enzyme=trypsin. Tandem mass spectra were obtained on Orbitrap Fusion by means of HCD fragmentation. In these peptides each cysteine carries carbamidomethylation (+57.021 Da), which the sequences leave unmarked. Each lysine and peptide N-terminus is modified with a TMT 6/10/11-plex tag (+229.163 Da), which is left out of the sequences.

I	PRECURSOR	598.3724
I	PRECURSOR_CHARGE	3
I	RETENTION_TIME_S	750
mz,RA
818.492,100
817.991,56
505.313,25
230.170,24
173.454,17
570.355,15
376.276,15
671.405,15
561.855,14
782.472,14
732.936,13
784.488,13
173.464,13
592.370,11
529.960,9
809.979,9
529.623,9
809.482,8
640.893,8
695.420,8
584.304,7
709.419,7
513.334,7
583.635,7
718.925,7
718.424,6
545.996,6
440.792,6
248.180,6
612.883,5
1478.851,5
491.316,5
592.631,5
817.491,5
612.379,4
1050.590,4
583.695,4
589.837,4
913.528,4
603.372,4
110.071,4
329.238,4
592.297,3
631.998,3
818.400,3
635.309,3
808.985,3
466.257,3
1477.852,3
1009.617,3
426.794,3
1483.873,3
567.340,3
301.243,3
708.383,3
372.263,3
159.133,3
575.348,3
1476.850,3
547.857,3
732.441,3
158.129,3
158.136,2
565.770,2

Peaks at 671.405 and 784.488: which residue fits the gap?
It works out to 113.083, which fits leucine or isoleucine (L/I) (residue mass 113.084).

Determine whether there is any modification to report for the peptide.
No, none to report.

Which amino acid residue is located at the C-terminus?
Residue: lysine (K).

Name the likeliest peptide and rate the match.
1. VGKHELTGHK - near certain, 99%

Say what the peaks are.
| m/z | ion |
|---|---|
| 505.313 | b5++ |
| 230.170 | cleaved tag |
| 570.355 | y3 |
| 376.276 | y1 |
| 671.405 | y4 |
| 561.855 | b6++ |
| 732.936 | y9++ |
| 784.488 | y5 |
| 592.370 | precursor-H2O+++ |
| 640.893 | b8++ |
| 695.420 | y8-H2O++ |
| 709.419 | b9++ |
| 513.334 | y2 |
| 440.792 | b4++ |
| 612.883 | b7++ 13C |
| 612.379 | b7++ |
| 1050.590 | y7 |
| 913.528 | y6 |
| 603.372 | b7-H2O++ |
| 110.071 | imm(H) |
| 329.238 | b1 |
| 1009.617 | b5 |
| 301.243 | a1 |
| 372.263 | b3++ |

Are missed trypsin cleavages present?
Yes; the enzyme missed 1, after K3.

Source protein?
5'-AMP-activated protein kinase catalytic subunit alpha-1 (PRKAA1, Q13131), residues 43 to 52.

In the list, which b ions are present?
b1, b3, b4, b5, b6, b7, b8 and b9.